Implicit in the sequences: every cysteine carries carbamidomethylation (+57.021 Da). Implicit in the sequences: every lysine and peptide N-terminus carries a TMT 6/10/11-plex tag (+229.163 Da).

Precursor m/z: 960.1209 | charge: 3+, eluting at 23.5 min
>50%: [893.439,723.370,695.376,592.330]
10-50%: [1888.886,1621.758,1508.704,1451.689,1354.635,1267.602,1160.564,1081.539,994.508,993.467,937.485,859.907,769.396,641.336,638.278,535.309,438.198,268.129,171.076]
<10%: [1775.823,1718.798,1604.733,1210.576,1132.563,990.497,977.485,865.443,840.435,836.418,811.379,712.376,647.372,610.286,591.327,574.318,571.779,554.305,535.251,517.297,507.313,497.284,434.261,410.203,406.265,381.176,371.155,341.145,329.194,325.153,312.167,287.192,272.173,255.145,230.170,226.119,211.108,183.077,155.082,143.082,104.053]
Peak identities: 723.370 [b5]; 592.330 [b4]; 893.439 [b7]; 695.376 [a5]; 1621.758 [y19]; 1081.539 [y13]; 937.485 [y11]; 769.396 [y9]; 1160.564 [b10]; 994.508 [y12]; 438.198 [int P(ox)GPP(ox)G]; 171.076 [int P(ox)G]; 641.336 [y7]; 993.467 [y23++]; 859.907 [y20++]; 1267.602 [y15]; 535.309 [b3]; 268.129 [int P(ox)GP]; 1451.689 [y17]; 1888.886 [y22]; 1354.635 [y16]; 1508.704 [y18]; 554.305 [y6]; 811.379 [y19++]; 712.376 [y8]; 840.435 [y10]; 836.418 [b6]; 329.194 [y3]; 211.108 [int PP(ox)]; 287.192 [b1]; 1132.563 [a10]; 1775.823 [y21]; 1718.798 [y20]; 434.261 [b2]; 230.170 [whole tag]; 325.153 [int GPP(ox)G]; 535.251 [int P(ox)GPP(ox)GP]; 272.173 [y2]; 497.284 [y5]; 406.265 [a2]; 155.082 [int GP]; 865.443 [a7]; 1210.576 [y14]; 255.145 [y2-NH3]; 1604.733 [y19-NH3]; 381.176 [int P(ox)GPP(ox)]; 312.167 [y3-NH3]; 143.082 [int P(ox)G-CO]; 507.313 [a3]; 371.155 [int PSGE]; 990.497 [b8]; 104.053 [imm M]; 574.318 [b4-H2O]; 517.297 [b3-H2O]; 977.485 [y12-NH3]; 226.119 [int GPA]
Interpretation: GFTGMP(ox)GPP(ox)GPP(ox)GPSGESGPAGASGPAGPR [probable]
PTMs: oxidation on P6, oxidation on P9 and oxidation on P12 | Chemical formula: C120[13C]4H189N34[15N]O42S | Mass error: -5.1 ppm | Explained intensity: 95% | Source protein: Chihuahua (col1a1a, Q6U1J5) | Protein positions: 1096-1125 | Protein's organism: Danio rerio | Stretches of unproven order: P26-A27, P29-R30

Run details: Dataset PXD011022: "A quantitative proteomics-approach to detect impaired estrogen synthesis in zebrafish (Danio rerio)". Source species: Danio rerio. Conditions of this sample: material: testis; time: 21 days exposure. The peptides come from proteins digested with trypsin. Measurements were performed with Q Exactive as the instrument.